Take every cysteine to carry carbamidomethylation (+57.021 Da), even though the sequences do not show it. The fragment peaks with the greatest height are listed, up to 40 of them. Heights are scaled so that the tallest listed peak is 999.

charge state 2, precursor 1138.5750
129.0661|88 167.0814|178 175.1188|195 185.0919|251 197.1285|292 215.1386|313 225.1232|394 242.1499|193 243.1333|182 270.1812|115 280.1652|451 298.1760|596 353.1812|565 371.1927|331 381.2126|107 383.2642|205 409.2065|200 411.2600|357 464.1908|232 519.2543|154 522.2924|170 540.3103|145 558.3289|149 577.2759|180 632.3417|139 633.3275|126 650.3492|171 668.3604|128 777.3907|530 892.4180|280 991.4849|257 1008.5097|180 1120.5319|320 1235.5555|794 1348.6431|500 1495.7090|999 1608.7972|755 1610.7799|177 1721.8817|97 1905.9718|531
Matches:
1. ELQPSIIFIDEVDSLLCER 99%
PTMs: only the fixed ones | Calculated mass: 2275.1406 Da | Precursor error: -2.3 ppm | Bonds covered: 14 of 18 | Organism: Homo sapiens | Order not fixed by the main ion series: E1-L2, P4-S5, S14-L15, C17-E18
Marked peaks: int PS-H2O = 167.0814, y1 = 175.1188, int PS = 185.0919, a2 = 215.1386, b2-H2O = 225.1232, int LQ = 242.1499, b2 = 243.1333, int PSI-H2O = 280.1652, int PSI = 298.1760, b3-H2O = 353.1812, b3 = 371.1927, int PSII = 411.2600, y3 = 464.1908, int PSIIF = 558.3289, y4 = 577.2759, b6-H2O = 650.3492, b6 = 668.3604, y6 = 777.3907, y7 = 892.4180, y8 = 991.4849, y17-H2O²⁺ = 1008.5097, y9 = 1120.5319, y10 = 1235.5555, y11 = 1348.6431, y12 = 1495.7090, y13 = 1608.7972, y14 = 1721.8817, y16 = 1905.9718

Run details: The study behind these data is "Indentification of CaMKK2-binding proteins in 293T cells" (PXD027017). The origin of the sample is Homo sapiens. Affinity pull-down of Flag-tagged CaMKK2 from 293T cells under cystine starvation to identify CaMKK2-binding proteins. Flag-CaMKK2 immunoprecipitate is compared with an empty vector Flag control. The sample: strain: HEK293T; material: cells; genotype: Flag empty vector; treatment: pull-down control (Flag empty vector); extract: anti-Flag immunoprecipitate. The proteins underwent trypsin digestion. Instrument: Q Exactive (fragmentation by HCD).